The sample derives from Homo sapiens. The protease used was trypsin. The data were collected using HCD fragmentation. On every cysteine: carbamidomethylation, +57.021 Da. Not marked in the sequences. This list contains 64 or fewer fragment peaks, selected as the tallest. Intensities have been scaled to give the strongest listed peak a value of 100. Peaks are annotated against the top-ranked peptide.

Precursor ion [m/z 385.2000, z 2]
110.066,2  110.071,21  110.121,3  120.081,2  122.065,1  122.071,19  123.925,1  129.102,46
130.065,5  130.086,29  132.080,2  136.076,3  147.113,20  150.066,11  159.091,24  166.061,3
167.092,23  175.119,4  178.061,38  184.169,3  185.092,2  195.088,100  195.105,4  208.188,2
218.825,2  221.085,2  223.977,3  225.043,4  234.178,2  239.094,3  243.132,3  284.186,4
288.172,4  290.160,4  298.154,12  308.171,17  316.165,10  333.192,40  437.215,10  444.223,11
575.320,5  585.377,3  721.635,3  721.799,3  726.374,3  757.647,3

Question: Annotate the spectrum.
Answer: 147.113 is y1 +K, 333.192 is y2 +W, 575.320 is y4 +IE, 195.088 is b2 +GH, 308.171 is b3 +I, 437.215 is b4 +E, 129.102 is y1-H2O, 130.086 is y1-NH3, 316.165 is y2-NH3, 444.223 is y3-H2O, 290.160 is b3-H2O, 167.092 is a2, 243.132 is internal-IE, 110.071 is H immonium, 159.091 is W immonium

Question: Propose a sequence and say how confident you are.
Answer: GHIEWK - 90%

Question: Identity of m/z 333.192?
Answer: m/z 333.192 is assigned as y2, that is, the last 2 residues (WK), charge 1+.